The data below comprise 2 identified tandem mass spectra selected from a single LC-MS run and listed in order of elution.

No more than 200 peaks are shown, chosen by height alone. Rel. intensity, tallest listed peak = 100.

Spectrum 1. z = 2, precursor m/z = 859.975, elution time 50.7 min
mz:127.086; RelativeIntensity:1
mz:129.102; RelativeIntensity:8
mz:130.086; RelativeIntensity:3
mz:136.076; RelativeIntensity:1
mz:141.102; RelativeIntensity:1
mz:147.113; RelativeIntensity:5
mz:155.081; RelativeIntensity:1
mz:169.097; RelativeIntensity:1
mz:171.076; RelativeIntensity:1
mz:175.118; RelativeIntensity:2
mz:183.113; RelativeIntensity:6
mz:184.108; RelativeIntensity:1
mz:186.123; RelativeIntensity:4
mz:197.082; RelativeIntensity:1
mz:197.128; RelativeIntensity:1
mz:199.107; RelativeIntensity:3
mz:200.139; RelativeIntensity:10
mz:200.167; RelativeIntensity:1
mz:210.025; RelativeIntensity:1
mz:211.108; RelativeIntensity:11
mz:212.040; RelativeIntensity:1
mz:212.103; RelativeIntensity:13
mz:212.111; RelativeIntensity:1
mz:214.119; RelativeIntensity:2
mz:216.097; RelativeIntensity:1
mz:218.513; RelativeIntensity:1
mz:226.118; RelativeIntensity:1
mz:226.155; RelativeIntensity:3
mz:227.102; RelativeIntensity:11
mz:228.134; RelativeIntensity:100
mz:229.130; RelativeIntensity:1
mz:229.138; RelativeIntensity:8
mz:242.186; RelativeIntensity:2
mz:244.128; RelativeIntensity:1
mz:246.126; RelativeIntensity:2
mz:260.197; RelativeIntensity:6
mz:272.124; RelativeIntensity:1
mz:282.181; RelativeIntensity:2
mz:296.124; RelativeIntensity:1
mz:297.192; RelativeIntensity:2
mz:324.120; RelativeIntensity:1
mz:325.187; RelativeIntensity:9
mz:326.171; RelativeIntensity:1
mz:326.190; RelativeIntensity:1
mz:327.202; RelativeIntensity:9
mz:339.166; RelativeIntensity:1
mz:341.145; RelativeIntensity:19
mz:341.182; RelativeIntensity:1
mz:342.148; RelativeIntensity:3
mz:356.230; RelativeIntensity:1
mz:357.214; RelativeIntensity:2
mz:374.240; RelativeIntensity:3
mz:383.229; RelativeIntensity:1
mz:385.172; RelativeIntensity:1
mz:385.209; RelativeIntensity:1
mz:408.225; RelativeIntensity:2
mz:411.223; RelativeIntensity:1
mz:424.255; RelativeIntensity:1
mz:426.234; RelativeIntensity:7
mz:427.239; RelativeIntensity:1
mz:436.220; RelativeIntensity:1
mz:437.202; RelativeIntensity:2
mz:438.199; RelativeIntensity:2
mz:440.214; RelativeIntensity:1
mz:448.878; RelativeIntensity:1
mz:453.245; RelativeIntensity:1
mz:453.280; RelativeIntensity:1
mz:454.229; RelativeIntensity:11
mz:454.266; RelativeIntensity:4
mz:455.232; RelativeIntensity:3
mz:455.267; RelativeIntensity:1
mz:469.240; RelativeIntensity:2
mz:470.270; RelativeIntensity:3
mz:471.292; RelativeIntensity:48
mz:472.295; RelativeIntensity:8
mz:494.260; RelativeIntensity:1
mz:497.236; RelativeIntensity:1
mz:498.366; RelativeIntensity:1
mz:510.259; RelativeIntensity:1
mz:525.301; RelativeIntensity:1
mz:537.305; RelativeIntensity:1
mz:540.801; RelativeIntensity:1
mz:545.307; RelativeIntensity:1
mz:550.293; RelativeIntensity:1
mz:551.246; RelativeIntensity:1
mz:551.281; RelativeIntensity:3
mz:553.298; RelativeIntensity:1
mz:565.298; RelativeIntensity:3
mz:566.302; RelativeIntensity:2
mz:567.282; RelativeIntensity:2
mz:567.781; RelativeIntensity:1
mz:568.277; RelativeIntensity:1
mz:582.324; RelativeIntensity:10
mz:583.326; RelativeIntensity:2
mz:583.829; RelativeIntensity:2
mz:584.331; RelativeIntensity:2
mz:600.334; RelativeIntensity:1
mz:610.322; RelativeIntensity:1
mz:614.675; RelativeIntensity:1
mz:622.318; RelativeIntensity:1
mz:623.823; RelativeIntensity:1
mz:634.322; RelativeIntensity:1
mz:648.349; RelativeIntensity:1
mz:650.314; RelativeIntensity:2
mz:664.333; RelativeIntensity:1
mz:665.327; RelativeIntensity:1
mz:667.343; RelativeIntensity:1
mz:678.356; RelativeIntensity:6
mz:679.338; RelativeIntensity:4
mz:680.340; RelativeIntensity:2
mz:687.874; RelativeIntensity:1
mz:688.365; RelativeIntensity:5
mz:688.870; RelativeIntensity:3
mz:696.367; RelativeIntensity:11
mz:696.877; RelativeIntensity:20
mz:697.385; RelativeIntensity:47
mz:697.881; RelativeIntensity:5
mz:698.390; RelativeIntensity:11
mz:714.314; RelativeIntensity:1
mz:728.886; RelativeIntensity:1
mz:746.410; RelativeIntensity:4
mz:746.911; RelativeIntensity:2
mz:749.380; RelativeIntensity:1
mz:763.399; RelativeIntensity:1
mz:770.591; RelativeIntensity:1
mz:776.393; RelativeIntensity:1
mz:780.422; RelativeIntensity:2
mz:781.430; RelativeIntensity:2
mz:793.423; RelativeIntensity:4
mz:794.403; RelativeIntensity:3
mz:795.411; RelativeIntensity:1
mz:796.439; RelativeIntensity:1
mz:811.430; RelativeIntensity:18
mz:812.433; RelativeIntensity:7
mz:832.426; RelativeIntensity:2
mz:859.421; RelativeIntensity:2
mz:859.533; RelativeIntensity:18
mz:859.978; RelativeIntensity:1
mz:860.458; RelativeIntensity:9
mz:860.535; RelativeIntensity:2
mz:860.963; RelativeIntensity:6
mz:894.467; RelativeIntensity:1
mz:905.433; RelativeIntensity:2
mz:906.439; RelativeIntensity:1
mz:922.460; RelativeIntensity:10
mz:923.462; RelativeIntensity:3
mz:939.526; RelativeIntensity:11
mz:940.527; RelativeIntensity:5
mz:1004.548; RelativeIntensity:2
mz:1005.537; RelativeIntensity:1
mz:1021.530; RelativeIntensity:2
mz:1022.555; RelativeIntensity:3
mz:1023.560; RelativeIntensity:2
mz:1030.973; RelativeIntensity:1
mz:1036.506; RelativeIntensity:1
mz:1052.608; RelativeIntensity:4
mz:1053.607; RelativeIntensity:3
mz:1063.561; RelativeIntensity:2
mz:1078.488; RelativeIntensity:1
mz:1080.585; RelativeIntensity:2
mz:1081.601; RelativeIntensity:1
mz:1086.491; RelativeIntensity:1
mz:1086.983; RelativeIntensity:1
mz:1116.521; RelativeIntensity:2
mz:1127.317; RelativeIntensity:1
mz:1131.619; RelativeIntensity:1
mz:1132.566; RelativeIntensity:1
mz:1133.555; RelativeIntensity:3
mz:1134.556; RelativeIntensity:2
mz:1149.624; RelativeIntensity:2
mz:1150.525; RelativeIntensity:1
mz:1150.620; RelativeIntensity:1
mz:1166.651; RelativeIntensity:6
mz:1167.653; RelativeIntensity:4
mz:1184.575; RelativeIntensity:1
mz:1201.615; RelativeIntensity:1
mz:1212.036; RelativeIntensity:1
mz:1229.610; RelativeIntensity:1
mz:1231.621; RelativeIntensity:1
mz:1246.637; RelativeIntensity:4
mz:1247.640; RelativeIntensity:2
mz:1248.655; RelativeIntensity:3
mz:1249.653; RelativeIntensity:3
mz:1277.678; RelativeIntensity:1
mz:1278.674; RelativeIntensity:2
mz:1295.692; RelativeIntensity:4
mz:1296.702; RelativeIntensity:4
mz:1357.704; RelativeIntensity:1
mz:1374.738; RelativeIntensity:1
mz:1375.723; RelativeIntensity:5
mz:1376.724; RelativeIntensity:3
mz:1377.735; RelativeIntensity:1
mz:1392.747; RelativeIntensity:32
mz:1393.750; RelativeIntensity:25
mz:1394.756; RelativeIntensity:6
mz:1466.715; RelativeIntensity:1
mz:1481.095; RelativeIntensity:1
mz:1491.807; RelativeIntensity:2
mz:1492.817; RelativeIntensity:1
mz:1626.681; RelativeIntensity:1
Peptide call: LNVPENLKNPEPNIK 99%
Modifications: none
Organism: Homo sapiens
Annotated peaks: 129.102 [y1-H2O], 130.086 [y1-NH3], 147.113 [y1], 184.108 [int. NP-CO], 186.123 [int. NV-CO], 197.128 [int. VP], 199.107 [int. PE-CO], 200.139 [a2], 211.108 [b2-NH3], 212.103 [int. NP], 212.111 [b2-NH3+i], 214.119 [int. NV], 227.102 [int. PE], 228.134 [b2], 229.138 [b2+i], 242.186 [y2-H2O], 260.197 [y2], 325.187 [int. PNI], 326.171 [int. VPE], 326.190 [int. PNI+i], 327.202 [b3], 341.145 [int. PEN], 342.148 [int. PEN+i], 356.230 [y3-H2O], 357.214 [y3-NH3], 374.240 [y3], 424.255 [b4], 438.199 [int. NPEP], 440.214 [int. NVPE], 453.280 [y4-H2O], 454.229 [int. PENL], 454.266 [y4-NH3], 455.232 [int. PENL+i], 455.267 [y4-NH3+i], 469.240 [int. KNPE], 470.270 [y8(2+)], 471.292 [y4], 472.295 [y4+i], 525.301 [a5], 551.281 [int. PEPNI], 553.298 [b5], 582.324 [y5-H2O], 583.326 [y5-H2O+i], 583.829 [y10(2+)], 584.331 [y10(2+)+i], 600.334 [y5], 648.349 [y11(2+)], 650.314 [b6-NH3], 667.343 [b6], 687.874 [y12-H2O(2+)], 688.365 [y12-NH3(2+)], 688.870 [y12-NH3(2+)+i], 696.367 [int. PENLKN], 696.877 [y12(2+)], 697.385 [y6], 698.390 [y6+i], 746.410 [y13(2+)], 746.911 [y13(2+)+i], 763.399 [b7-NH3], 780.422 [b7], 781.430 [b7+i], 793.423 [y7-H2O], 794.403 [y7-NH3], 795.411 [y7-NH3+i], 811.430 [y7], 812.433 [y7+i], 859.978 [p(2+)], 939.526 [y8], 940.527 [y8+i], 1004.548 [b9-H2O], 1005.537 [b9-NH3], 1022.555 [b9], 1023.560 [b9+i], 1052.608 [y9], 1053.607 [y9+i], 1149.624 [y10-NH3], 1150.620 [y10-NH3+i], 1166.651 [y10], 1167.653 [y10+i], 1231.621 [b11-NH3], 1248.655 [b11], 1249.653 [b11+i], 1277.678 [y11-H2O], 1278.674 [y11-NH3], 1295.692 [y11], 1296.702 [y11+i], 1374.738 [y12-H2O], 1375.723 [y12-NH3], 1376.724 [y12-NH3+i], 1377.735 [y12-NH3+2i], 1392.747 [y12], 1393.750 [y12+i], 1394.756 [y12+2i], 1491.807 [y13], 1492.817 [y13+i]

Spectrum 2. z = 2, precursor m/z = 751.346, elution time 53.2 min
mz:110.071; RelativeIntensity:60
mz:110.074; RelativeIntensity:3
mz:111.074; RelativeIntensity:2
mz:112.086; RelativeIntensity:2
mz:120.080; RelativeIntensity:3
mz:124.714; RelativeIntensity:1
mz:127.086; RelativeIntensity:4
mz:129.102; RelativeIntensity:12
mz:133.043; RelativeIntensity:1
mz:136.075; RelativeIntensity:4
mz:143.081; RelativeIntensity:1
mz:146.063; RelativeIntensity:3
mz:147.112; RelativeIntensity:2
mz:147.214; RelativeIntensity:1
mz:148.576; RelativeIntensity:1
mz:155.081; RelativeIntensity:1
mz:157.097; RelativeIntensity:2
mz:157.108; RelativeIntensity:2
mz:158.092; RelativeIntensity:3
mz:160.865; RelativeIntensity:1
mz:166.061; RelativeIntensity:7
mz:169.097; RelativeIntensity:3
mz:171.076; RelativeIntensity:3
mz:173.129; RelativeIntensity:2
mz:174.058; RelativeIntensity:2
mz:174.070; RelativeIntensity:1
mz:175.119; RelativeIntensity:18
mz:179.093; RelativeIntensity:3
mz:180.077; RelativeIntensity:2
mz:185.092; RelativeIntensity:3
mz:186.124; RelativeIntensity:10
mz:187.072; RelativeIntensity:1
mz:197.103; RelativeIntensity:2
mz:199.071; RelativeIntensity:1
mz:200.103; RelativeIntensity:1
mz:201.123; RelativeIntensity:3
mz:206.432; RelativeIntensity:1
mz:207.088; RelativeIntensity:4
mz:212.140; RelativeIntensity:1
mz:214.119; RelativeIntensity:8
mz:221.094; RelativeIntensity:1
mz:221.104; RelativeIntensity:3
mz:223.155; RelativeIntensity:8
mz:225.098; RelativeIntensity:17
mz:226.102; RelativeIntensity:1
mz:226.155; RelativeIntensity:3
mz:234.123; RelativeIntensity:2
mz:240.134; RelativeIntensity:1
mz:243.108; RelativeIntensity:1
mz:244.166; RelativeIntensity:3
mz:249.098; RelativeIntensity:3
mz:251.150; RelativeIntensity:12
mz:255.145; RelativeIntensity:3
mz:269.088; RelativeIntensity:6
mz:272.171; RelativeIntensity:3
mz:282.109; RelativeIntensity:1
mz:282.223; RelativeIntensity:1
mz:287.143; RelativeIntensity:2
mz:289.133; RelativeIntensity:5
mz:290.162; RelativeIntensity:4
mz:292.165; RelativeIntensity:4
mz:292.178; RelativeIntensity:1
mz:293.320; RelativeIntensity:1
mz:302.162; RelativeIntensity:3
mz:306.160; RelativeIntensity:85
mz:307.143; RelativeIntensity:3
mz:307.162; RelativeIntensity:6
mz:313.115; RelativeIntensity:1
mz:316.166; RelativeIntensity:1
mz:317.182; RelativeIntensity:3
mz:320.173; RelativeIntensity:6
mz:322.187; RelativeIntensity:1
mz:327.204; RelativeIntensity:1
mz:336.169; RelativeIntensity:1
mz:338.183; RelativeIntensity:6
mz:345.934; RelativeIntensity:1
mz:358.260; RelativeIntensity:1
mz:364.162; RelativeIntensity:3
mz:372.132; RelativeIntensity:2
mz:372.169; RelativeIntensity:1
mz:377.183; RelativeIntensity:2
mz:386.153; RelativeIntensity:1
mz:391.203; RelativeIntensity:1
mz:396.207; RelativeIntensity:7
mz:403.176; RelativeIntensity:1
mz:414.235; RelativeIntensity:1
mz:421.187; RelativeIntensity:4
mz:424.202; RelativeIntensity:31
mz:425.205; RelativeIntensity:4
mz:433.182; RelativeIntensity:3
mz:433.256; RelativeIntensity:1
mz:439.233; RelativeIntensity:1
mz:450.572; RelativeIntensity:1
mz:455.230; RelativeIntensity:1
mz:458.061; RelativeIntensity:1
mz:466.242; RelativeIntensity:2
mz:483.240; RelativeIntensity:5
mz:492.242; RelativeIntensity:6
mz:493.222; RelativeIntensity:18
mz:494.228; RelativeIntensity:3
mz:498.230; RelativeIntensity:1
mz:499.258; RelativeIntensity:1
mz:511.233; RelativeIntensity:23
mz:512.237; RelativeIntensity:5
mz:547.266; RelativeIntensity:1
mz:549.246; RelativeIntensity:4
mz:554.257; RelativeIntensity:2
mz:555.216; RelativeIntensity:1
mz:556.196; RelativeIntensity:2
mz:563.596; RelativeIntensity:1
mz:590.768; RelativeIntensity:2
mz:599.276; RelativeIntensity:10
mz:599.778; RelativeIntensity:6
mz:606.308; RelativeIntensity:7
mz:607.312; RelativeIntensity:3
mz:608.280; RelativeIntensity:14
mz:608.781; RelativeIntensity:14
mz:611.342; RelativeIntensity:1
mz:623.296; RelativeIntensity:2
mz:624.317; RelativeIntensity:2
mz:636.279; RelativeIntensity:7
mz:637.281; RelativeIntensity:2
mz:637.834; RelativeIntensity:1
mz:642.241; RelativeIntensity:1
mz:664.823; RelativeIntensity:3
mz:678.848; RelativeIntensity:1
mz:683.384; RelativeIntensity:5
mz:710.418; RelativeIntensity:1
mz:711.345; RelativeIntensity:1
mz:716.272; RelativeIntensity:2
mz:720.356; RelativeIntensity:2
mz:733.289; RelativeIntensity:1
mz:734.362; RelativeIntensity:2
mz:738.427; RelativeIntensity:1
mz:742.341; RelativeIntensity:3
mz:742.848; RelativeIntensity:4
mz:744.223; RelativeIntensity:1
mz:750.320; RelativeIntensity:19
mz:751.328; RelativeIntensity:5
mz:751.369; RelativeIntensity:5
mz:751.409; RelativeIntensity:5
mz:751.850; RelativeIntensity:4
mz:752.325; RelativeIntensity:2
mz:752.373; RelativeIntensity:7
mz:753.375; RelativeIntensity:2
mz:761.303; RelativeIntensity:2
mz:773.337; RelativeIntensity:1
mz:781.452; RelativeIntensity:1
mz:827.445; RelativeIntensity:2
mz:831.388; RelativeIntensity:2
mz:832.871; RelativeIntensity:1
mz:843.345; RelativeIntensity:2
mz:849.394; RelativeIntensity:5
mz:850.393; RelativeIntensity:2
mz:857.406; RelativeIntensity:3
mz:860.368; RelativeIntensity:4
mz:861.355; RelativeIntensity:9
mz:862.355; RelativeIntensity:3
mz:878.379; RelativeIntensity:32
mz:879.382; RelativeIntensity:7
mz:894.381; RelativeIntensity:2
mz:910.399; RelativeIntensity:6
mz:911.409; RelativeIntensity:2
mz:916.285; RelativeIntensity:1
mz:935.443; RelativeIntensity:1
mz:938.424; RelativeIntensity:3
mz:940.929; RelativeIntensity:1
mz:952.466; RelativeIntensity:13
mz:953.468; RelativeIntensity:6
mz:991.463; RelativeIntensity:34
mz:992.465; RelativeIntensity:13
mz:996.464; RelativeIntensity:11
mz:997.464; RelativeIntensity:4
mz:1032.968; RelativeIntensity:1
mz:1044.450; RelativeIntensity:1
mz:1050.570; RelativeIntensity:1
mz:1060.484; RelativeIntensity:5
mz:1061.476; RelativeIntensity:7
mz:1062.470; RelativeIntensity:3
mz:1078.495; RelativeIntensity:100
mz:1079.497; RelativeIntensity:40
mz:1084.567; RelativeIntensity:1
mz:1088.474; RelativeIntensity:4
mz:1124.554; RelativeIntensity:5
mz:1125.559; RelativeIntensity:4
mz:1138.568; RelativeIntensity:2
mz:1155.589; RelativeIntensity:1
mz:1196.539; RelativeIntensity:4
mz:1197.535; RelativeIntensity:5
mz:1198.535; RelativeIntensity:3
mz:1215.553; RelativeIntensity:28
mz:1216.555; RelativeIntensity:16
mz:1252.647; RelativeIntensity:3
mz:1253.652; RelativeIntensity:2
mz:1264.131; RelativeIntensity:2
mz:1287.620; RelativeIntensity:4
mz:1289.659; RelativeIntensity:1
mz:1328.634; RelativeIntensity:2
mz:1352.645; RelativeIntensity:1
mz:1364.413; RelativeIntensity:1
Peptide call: [Acetyl]-MIHSIQNSQDMR 99%
Modifications: acetylation on the N-terminus
Organism: Homo sapiens
Annotated peaks: 110.071 [Imm-H], 111.074 [Imm-H+i], 112.086 [Imm-R-NH3], 146.063 [a1], 157.108 [y1-H2O], 158.092 [y1-NH3], 173.129 [int. SI-CO], 174.058 [b1], 175.119 [y1], 197.103 [int. HS-CO], 201.123 [int. SI], 207.088 [int. HS-H2O], 223.155 [int. IH-CO], 225.098 [int. HS], 226.102 [int. HS+i], 243.108 [int. QN], 251.150 [int. IH], 287.143 [b2], 289.133 [y2-NH3], 306.160 [y2], 307.162 [y2+i], 320.173 [int. IHS-H2O], 338.183 [int. IHS], 396.207 [a3], 403.176 [y3-H2O], 421.187 [y3], 424.202 [b3], 425.205 [b3+i], 466.242 [int. HSIQ], 483.240 [a4], 493.222 [b4-H2O], 494.228 [b4-H2O+i], 511.233 [b4], 512.237 [b4+i], 549.246 [y4], 599.276 [y10-H2O(2+)], 599.778 [y10-H2O(2+)+i], 606.308 [b5-H2O], 607.312 [b5-H2O+i], 608.280 [y10(2+)], 608.781 [y10(2+)+i], 624.317 [b5], 636.279 [y5], 637.281 [y5+i], 664.823 [y11(2+)], 733.289 [y6-NH3], 734.362 [b6-H2O], 742.341 [p-H2O(2+)], 742.848 [p-H2O(2+)+i], 849.394 [b7-NH3], 850.393 [b7-NH3+i], 860.368 [y7-H2O], 861.355 [y7-NH3], 862.355 [y7-NH3+i], 878.379 [y7], 879.382 [y7+i], 935.443 [b8-H2O], 991.463 [y8], 992.465 [y8+i], 1060.484 [y9-H2O], 1061.476 [y9-NH3], 1062.470 [y9-NH3+i], 1078.495 [y9], 1079.497 [y9+i], 1196.539 [b10], 1197.535 [y10-H2O], 1198.535 [y10-H2O+i], 1215.553 [y10], 1216.555 [y10+i], 1328.634 [y11]

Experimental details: Derived from Homo sapiens. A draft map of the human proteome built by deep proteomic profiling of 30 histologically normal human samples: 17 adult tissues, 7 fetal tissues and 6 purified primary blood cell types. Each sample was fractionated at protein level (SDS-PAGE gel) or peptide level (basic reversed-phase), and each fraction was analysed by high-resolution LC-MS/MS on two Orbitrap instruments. Sample conditions: clinical group: histologically normal; time: adult; material: gallbladder; extract: basic reversed-phase peptide fractionation; method: basic reversed-phase fractionation, LTQ Orbitrap Elite; fraction: 07. The peptide ions were fragmented by HCD.